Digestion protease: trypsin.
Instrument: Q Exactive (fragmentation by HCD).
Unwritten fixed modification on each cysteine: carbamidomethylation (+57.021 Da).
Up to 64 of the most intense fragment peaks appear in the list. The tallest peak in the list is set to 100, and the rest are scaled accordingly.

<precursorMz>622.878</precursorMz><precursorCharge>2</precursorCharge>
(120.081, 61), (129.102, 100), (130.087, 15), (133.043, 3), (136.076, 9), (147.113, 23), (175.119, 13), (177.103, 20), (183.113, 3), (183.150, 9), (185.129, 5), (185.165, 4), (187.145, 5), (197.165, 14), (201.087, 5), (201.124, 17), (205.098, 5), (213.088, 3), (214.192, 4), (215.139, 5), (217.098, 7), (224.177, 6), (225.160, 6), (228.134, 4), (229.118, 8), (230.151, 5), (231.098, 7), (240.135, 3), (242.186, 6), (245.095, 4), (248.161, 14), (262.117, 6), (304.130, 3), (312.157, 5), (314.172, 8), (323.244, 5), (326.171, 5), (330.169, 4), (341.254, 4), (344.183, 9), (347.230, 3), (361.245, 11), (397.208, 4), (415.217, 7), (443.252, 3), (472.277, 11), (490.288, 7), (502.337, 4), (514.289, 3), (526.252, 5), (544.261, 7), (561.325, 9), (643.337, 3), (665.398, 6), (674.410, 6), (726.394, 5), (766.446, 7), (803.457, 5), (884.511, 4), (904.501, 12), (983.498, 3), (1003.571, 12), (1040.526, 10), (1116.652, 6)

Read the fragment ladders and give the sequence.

Taking the precursor at m/z 622.878 with its charge of 2+, we get a neutral mass of 1243.741 Da.

y series, read from the C-terminus, starting from water plus a proton (19.018):
y1 147.113: +128.095 = K
y2 248.161: +101.048 = T
y3 361.245: +113.084 = L/I
y4 490.288: +129.043 = E
y5 561.325: +71.037 = A
y6 674.410: +113.085 = L/I
y7 803.457: +129.047 = E
y8 904.501: +101.044 = T
y9 1003.571: +99.070 = V
y10 1116.652: +113.081 = L/I
Last y -> MH+ (whole peptide): 128.10 = K

Take a proton (1.007) as the start and read the b series from the N-terminus:
b2 242.186: +241.179 = a gap that may be K + L/I (this step gives no order)
b3 341.254: +99.068 = V
b(n) 884.511: +543.257 = an unresolved gap
End of the b ladder to MH+ - H2O: 342.23 = an unresolved gap

Matched peptide: KLVTELAELTK. Calculated mass: 1243.739 Da. These steps cannot tell L from I.

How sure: very high, 99%
Peak identities:
* 129.10 = y1-H2O+
* 130.09 = y1-NH3+
* 147.11 = y1+
* 214.19 = a2+
* 224.18 = b2-H2O+
* 225.16 = b2-NH3+
* 230.15 = y2-H2O+
* 242.19 = b2+
* 248.16 = y2+
* 312.16 = VTE-H2O internal
* 314.17 = ELA internal
* 323.24 = b3-H2O+
* 326.17 = TEL-H2O internal
* 330.17 = VTE internal
* 341.25 = b3+
* 344.18 = TEL internal
* 361.25 = y3+
* 415.22 = TELA internal
* 443.25 = LVTE internal
* 472.28 = y4-H2O+
* 490.29 = y4+
* 561.33 = y5+
* 674.41 = y6+
* 803.46 = y7+
* 884.51 = b8+
* 904.50 = y8+
* 1003.57 = y9+
* 1116.65 = y10+
Likely also present: GFGGCTYTILR (2+, m/z 622.81): y1+ 175.12, b2+ 205.10, b3+ 262.12, y4+ 502.34, y5+ 665.40, y6+ 766.45, y8+ 983.50, y9+ 1040.53